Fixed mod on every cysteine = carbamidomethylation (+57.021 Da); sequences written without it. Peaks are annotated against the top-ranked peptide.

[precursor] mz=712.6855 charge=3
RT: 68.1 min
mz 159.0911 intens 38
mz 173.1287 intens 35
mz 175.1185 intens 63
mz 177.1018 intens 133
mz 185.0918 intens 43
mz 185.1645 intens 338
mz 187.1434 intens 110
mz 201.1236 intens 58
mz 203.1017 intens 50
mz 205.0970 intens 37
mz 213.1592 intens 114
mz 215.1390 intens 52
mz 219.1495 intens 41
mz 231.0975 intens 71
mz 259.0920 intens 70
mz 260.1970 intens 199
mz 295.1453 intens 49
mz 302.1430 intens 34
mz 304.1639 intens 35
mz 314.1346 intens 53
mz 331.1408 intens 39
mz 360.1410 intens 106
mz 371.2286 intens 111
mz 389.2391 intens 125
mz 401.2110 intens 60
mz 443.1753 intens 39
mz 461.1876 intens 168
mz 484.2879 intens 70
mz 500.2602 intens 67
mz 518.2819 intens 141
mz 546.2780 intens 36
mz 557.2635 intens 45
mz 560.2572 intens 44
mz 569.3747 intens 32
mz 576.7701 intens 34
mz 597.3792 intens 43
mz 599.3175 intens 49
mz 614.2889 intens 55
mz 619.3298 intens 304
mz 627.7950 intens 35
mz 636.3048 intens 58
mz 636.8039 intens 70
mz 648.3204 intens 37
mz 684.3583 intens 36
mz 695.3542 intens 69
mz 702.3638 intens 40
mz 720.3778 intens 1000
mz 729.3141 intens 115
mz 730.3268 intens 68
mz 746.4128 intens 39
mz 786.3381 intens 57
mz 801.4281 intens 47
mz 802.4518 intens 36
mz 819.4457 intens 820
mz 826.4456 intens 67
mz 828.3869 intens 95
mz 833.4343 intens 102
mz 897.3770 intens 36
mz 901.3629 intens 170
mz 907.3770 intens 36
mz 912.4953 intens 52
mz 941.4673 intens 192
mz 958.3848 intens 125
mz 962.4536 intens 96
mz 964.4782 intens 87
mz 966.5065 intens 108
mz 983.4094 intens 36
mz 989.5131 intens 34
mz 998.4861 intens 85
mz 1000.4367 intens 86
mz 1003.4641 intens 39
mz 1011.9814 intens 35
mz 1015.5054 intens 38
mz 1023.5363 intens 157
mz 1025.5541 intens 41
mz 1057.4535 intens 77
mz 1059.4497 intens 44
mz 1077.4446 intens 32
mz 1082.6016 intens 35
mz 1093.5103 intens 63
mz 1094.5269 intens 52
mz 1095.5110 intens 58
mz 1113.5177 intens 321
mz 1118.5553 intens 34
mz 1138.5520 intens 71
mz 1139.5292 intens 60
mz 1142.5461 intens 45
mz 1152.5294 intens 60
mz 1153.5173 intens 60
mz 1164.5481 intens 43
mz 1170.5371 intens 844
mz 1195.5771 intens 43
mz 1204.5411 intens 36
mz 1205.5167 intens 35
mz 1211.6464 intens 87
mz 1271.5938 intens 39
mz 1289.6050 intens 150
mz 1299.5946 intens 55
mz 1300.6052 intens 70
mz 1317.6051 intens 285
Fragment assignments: 260.1970 = y2 +LK, 389.2391 = y3 +E, 518.2819 = y4 +E, 619.3298 = y5 +T, 720.3778 = y6 +T, 819.4457 = y7 +V, 966.5065 = y8 +F, 1023.5363 = y9 +G, 1138.5520 = y10 +D, 1195.5771 = y11 +G, 962.4536 = y17(2+), 1011.9814 = y18(2+) +V, 213.1592 = b2 +IV, 484.2879 = b4 +DR, 826.4456 = b7 +IDN, 941.4673 = b8 +D, 998.4861 = b9 +G, 1113.5177 = b10 +D, 557.2635 = b10(2+), 1170.5371 = b11 +G, 1317.6051 = b12 +F, 371.2286 = y3-18, 702.3638 = y6-18, 801.4281 = y7-18, 1003.4641 = y18-17(2+), 1095.5110 = b10-18, 1152.5294 = b11-18, 1153.5173 = b11-17, 576.7701 = b11-18(2+), 1299.5946 = b12-18, 185.1645 = a2, 1142.5461 = a11, 1289.6050 = a12, 173.1287 = internal VT-28, 177.1018 = internal GF-28, 185.0918 = internal TT-18, 201.1236 = internal VT, 203.1017 = internal TT, 205.0970 = internal GF, 231.0975 = internal TE, 259.0920 = internal EE, 304.1639 = internal GFV, 360.1410 = internal TEE, 461.1876 = internal TTEE, 1300.6052 = b12-18 isotope
Match: IVDRIDNDGDGFVTTEELK, 0.99
Modifications: none
Elemental formula: C91H146N24O35
Monoisotopic mass: 2135.0382 Da
Precursor error: -1.7 ppm
Bonds covered: 14 of 18
Protein match: Reticulocalbin-1 (RCN1, Q15293)
Order taken from the database: D3-R4, I5-N7, L18-K19

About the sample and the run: Sample: Homo sapiens. Sample conditions: material: retinal pigment epithelium, organelle-enriched fraction; clinical group: no AMD (Minnesota Grading System stage 1). Digestion protease: trypsin. The instrument used was Orbitrap Fusion Lumos.